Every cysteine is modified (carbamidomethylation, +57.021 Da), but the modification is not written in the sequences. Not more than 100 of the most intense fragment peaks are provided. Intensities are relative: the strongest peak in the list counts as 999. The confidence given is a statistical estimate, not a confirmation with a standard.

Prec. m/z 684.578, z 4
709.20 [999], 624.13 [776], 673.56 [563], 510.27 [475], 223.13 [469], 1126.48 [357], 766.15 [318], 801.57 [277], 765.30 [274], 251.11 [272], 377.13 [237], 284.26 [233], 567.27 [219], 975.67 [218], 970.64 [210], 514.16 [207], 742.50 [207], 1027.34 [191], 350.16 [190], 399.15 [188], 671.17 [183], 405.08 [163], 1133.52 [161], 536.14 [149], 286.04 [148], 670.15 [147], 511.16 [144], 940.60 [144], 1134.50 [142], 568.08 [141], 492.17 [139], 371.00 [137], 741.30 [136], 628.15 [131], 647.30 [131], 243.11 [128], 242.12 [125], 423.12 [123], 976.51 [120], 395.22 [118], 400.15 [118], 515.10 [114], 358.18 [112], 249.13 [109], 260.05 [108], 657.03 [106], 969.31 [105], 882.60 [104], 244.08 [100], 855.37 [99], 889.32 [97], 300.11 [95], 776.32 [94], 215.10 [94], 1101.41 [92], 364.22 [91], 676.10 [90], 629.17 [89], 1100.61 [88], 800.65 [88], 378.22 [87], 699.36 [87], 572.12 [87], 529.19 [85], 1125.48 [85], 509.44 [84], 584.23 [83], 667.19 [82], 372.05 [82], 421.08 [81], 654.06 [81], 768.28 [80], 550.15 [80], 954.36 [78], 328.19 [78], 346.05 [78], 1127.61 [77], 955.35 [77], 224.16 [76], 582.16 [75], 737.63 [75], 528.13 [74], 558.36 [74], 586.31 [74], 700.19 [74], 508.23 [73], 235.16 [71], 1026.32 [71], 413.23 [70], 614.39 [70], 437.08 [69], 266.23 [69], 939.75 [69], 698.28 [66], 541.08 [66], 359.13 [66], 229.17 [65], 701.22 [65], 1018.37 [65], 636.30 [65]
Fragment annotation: 242.12 (b_3-H2O+), 260.05 (b_3+), 266.23 (y_2-H2O+), 284.26 (y_2+), 395.22 (y_3-H2O+ or a_4+), 405.08 (b_4-H2O+), 413.23 (y_3+), 423.12 (b_4+), 508.23 (a_5+), 510.27 (y_4+), 511.16 (y_4+ iso1), 536.14 (b_5+), 624.13 (y_10++), 647.30 (y_5+), 673.56 (y_11++), 709.20 (y_12++), 765.30 (y_13++), 768.28 (b_7-H2O+), 776.32 (y_6+), 882.60 (y_15++), 889.32 (y_7+), 954.36 (b_9-H2O+), 975.67 (y_17++), 1018.37 (y_8+), 1100.61 (y_19++), 1133.52 (y_9+), 1134.50 (y_9+ iso1)
Leading candidate: GDSYISYADYAIAVLDELEHPEHK (confidence 99%)
PTMs: none
Matched intensity: 39%
Cleavages seen: 17 of 23
Measured neutral mass: 2734.283 Da
Residues the ladder does not order: G1-S3, S6-Y7, A8-D9, Y10-A11, H23-K24

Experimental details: Sampled organism(s): Bacillus subtilis subsp. subtilis NCIB 3610 = ATCC 6051 = DSM 10. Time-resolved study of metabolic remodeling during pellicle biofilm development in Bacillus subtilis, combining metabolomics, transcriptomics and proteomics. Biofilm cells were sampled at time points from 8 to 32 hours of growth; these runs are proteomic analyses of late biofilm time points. Sample conditions: strain: NCIB 3610; material: pellicle biofilm cells; time: 28 h. The protease here was trypsin. Fragmentation = HCD. Low-resolution MS/MS; allow 0.5 m/z on fragment masses.